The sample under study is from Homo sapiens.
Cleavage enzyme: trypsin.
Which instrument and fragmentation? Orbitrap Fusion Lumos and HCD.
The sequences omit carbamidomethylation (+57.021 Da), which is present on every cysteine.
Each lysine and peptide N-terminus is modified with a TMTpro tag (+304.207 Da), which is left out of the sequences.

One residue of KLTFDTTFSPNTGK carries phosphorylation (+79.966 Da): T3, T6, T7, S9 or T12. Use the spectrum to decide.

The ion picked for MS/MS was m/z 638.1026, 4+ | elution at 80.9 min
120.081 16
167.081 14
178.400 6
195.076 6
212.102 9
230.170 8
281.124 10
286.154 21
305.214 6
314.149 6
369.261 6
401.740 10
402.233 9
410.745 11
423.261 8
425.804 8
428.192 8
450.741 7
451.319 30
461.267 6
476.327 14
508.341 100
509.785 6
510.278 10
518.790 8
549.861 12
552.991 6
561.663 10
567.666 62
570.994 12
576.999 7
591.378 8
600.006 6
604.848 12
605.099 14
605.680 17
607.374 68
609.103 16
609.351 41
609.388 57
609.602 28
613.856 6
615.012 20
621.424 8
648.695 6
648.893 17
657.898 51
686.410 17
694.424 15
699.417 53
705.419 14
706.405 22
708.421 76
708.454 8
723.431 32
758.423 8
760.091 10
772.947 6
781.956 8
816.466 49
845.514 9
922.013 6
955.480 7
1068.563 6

The modification sits at S9, so the peptide is KLTFDTTFS(ph)PNTGK. Compatible with b7(2+) at 708.421 and b8(2+) at 781.956: S9. Not compatible: T7. The modification must be on S9, not on T6, to fit b6(2+) at 657.898, b7(2+) at 708.421 and b8(2+) at 781.956. Supporting ion data: y5(2+) at 410.745, y3 at 609.388 and y4 at 723.431. Fit: S9, not T12.

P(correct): 95%
Peak assignments: y1 = 451.319 | y2 = 508.341 | y3 = 609.388 | y4 = 723.431 | y5(2+) = 410.745 | b1(2+) = 369.261 | b2(2+) = 425.804 | b3(2+) = 476.327 | b4(2+) = 549.861 | b5(2+) = 607.374 | b6(2+) = 657.898 | b7(2+) = 708.421 | b8(2+) = 781.956 | y3-H2O = 591.378 | y4-H2O = 705.419 | y4-NH3 = 706.405 | y5-H2O(2+) = 401.740 | y5-NH3(2+) = 402.233 | y7-H3PO4(2+) = 518.790 | b6-H2O(2+) = 648.893 | b7-H2O(2+) = 699.417 | b8-H2O(2+) = 772.947 | b9-H3PO4(2+) = 816.466 | b11-H3PO4(2+) = 922.013 | internal-PN = 212.102 | F immonium = 120.081 | intact tag = 305.214